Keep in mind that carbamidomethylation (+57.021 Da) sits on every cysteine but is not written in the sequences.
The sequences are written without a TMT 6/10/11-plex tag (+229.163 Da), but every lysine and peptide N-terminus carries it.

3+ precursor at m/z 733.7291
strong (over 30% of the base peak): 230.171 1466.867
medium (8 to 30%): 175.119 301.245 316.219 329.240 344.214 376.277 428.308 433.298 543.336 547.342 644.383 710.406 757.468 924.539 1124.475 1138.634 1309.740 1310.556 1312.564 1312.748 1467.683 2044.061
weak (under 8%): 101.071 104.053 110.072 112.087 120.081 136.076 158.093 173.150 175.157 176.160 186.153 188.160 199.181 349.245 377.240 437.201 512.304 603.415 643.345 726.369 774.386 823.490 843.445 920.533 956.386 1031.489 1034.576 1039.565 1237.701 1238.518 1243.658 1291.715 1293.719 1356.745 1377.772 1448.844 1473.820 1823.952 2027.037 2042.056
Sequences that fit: {"FFSDCKIQNGAQGIR": 0.90}
PTMs: only the fixed ones | Calculated mass: 2198.1672 Da | Cleavages seen: 5 of 14 | Protein match: Heterogeneous nuclear ribonucleoprotein H (HNRNPH1, P31943) | Taxon: Homo sapiens | Measured neutral mass: 2198.165 Da | Order not shown by the fragments: F2-D4, C5-K6, Q8-I14
Identified fragments: 101.071 = immonium Q; 112.087 = immonium R-NH3; 120.081 = immonium F; 158.093 = y1-NH3; 175.119 = y1; 230.171 = cleaved tag; 349.245 = a1; 377.240 = b1; 726.369 = b4; 843.445 = y8; 1243.658 = b6; 1356.745 = b7; 1473.820 = y11

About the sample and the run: This sample is of Homo sapiens origin. The sample: strain: iPSC line with NKX2-1 GFP and SFTPC tdTomato reporters; material: iPSC-derived alveolar epithelial type 2 cells; genotype: doxycycline-inducible KRAS G12D in AAVS1; extract: whole proteome; tmt mix: doxycycline vs vehicle. Proteins were cut into peptides with trypsin. The experiment used Q Exactive HF-X as its mass spectrometer. Where isotope peaks gave a fragment's charge, it was converted to its singly charged m/z.